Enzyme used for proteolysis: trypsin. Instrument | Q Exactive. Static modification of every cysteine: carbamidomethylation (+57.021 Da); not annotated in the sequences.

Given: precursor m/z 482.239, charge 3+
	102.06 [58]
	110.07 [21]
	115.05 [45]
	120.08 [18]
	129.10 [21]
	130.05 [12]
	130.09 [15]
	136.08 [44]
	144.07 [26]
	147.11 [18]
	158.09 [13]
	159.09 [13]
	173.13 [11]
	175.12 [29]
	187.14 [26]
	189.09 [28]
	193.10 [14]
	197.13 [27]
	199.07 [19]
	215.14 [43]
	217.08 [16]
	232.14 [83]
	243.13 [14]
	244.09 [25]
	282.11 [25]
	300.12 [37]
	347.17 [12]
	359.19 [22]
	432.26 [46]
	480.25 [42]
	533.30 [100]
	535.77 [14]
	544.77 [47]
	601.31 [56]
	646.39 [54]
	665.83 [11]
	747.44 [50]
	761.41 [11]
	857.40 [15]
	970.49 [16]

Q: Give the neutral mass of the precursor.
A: 1443.695 Da, the result of (m/z minus 1.00728) times 3.

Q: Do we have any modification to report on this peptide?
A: No modifications to list.

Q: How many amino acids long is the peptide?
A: The peptide is 13 residues long.

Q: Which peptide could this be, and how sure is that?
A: GGELELEVRDDGR
Probability: 0.99
Other candidates: none found

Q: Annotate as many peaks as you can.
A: {"102.06": "imm. E", "115.05": "b2", "158.09": "y1-NH3", "175.12": "y1", "232.14": "y2", "244.09": "b3", "347.17": "y3", "359.19": "y6(2+)", "480.25": "y8(2+)", "535.77": "y9-H2O(2+)", "544.77": "y9(2+)", "601.31": "y10(2+)", "665.83": "y11(2+)"}

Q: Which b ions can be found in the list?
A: b2 and b3.

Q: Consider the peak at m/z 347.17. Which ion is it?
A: The ion y3 accounts for m/z 347.17: the last 3 residues (DGR), charge 1+.

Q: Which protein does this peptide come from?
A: Phenazine biosynthesis like protein domain containing (LOC127351116, A0A8P4KPN2), residues 262 to 274.

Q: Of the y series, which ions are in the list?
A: y1, y2, y3, y6, y8, y9, y10 and y11.